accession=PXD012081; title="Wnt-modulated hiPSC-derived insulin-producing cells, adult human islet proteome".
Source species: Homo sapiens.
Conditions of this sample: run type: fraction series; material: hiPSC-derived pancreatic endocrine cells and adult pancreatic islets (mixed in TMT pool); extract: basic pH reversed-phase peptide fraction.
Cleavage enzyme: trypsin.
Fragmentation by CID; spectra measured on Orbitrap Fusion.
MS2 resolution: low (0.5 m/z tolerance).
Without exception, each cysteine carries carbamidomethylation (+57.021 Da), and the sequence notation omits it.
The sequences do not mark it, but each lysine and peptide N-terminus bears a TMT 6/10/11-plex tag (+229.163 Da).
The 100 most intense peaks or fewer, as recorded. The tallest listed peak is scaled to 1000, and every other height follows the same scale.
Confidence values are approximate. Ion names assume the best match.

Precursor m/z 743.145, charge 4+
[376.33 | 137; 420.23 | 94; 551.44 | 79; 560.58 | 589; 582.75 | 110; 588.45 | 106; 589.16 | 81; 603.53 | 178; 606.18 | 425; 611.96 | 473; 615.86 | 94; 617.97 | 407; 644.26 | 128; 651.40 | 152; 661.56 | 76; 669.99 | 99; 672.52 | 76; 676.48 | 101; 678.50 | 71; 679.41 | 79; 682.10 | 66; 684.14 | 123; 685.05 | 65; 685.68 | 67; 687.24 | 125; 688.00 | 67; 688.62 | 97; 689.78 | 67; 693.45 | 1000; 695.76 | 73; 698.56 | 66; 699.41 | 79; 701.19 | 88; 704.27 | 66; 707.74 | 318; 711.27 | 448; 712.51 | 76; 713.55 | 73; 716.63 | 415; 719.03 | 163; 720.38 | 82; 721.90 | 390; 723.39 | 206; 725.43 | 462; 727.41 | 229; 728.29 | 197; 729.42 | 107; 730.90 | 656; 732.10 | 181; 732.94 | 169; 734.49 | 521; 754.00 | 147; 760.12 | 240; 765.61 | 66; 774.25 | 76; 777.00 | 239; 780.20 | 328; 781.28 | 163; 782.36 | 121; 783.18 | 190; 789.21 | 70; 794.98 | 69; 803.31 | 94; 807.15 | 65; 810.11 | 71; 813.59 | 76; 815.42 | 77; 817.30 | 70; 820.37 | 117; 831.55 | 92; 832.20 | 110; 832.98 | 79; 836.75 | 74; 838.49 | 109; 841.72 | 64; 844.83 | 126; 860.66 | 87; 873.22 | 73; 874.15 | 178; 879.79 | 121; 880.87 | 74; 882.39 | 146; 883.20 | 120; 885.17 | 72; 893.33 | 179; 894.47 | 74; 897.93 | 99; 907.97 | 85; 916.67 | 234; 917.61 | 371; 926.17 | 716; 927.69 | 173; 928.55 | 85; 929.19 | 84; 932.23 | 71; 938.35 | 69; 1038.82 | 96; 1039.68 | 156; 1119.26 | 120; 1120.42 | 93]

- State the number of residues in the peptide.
  Length: 25 residues.

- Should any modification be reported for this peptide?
  Nope.

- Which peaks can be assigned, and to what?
  420.23 = y4; 606.18 = y5; 693.45 = y6; 780.20 = y7; 893.33 = y8; 1119.26 = y10; 711.27 = y13++; 882.39 = b14++; 926.17 = b15++; 617.97 = b15+++; 730.90 = b18+++; 832.20 = b13++ or y23-H2O+++; 781.28 = y7 13C; 894.47 = y8 13C; 1120.42 = y10 13C

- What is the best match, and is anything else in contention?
  DLTVLDHTRPTALTSPELSSWSASR - 90%

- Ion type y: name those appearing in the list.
  y4, y5, y6, y7, y8, y10 and y13.